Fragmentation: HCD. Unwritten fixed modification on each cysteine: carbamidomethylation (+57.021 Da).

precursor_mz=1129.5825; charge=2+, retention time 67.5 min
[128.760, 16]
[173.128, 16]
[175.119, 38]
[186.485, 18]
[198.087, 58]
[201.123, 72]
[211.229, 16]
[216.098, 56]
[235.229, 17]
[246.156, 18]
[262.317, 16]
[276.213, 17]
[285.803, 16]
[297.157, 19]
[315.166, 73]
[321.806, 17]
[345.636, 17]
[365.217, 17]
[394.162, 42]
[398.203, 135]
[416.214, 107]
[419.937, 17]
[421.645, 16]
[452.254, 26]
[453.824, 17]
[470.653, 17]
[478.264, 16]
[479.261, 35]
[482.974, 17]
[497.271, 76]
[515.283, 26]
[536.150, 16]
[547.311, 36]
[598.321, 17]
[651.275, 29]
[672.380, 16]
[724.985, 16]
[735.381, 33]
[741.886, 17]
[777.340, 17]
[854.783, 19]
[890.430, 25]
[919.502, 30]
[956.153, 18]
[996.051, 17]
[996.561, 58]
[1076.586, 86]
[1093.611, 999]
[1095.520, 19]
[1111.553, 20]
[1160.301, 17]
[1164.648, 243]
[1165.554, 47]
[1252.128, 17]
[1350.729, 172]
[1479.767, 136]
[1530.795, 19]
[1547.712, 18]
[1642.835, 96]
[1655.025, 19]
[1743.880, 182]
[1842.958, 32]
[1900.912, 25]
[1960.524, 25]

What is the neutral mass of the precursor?
2257.150 Da = 2 × (m/z − 1.00728).

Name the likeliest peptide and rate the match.
SINTVTYEWAPPVQNQALAR (0.99)

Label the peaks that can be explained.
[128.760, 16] [?]
[173.128, 16] [a2+]
[175.119, 38] [y1+]
[186.485, 18] [?]
[198.087, 58] [internal NT-H2O]
[201.123, 72] [b2+]
[211.229, 16] [?]
[216.098, 56] [internal NT]
[235.229, 17] [?]
[246.156, 18] [y2+]
[262.317, 16] [?]
[276.213, 17] [?]
[285.803, 16] [?]
[297.157, 19] [b3-H2O+]
[315.166, 73] [b3+]
[321.806, 17] [?]
[345.636, 17] [?]
[365.217, 17] [internal APPV]
[394.162, 42] [internal TYE]
[398.203, 135] [b4-H2O+]
[416.214, 107] [b4+]
[419.937, 17] [?]
[421.645, 16] [?]
[452.254, 26] [?]
[453.824, 17] [?]
[470.653, 17] [?]
[478.264, 16] [?]
[479.261, 35] [?]
[482.974, 17] [?]
[497.271, 76] [b5-H2O+]
[515.283, 26] [b5+]
[536.150, 16] [?]
[547.311, 36] [y10++]
[598.321, 17] [b6-H2O+]
[651.275, 29] [?]
[672.380, 16] [y6+]
[724.985, 16] [?]
[735.381, 33] [?]
[741.886, 17] [?]
[777.340, 17] [?]
[854.783, 19] [?]
[890.430, 25] [b8-H2O+]
[919.502, 30] [?]
[956.153, 18] [?]
[996.051, 17] [?]
[996.561, 58] [y9+]
[1076.586, 86] [y10-NH3+]
[1093.611, 999] [y10+]
[1095.520, 19] [?]
[1111.553, 20] [?]
[1160.301, 17] [?]
[1164.648, 243] [y11+]
[1165.554, 47] [b10+]
[1252.128, 17] [?]
[1350.729, 172] [y12+]
[1479.767, 136] [y13+]
[1530.795, 19] [?]
[1547.712, 18] [?]
[1642.835, 96] [y14+]
[1655.025, 19] [?]
[1743.880, 182] [y15+]
[1842.958, 32] [y16+]
[1900.912, 25] [?]
[1960.524, 25] [?]